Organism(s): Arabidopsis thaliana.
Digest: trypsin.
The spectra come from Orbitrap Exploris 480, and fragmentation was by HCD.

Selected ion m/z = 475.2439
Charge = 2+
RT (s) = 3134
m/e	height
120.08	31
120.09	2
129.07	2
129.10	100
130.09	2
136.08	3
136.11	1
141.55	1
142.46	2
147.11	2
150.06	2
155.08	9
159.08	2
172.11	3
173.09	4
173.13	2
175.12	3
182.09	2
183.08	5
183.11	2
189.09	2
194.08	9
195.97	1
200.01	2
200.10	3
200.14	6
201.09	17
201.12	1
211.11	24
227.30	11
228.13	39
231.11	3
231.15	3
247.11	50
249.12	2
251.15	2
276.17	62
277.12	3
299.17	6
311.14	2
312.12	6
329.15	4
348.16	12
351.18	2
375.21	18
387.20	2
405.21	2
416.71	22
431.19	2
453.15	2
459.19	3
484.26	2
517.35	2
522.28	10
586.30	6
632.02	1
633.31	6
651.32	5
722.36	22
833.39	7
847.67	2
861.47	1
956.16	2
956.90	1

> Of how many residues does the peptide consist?
8 residues.

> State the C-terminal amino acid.
Methionine [M].

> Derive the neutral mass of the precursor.
Taking the proton mass 1.00728 off the m/z and then multiplying by 2 gives 948.473 Da.

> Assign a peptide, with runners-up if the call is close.
VQAEFKPM (99%)

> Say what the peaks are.
y1 (150.06) | y2 (247.11) | y3 (375.21) | y4 (522.28) | y5 (651.32) | y6 (722.36) | b2 (228.13) | b3 (299.17) | y5-H2O (633.31) | y7-NH3 (833.39) | y7-H2O++ (416.71) | b2-NH3 (211.11) | a2 (200.14) | internal-QA-CO (172.11) | internal-AE-CO (173.09) | internal-AE-H2O (183.08) | internal-QA (200.10) | internal-AE (201.09) | internal-EF-CO (249.12) | internal-FK (276.17) | internal-EF (277.12) | internal-QAE-H2O (311.14) | internal-QAE (329.15) | internal-AEF (348.16) | internal-EFK-H2O (387.20) | internal-EFK (405.21) | imm F (120.08)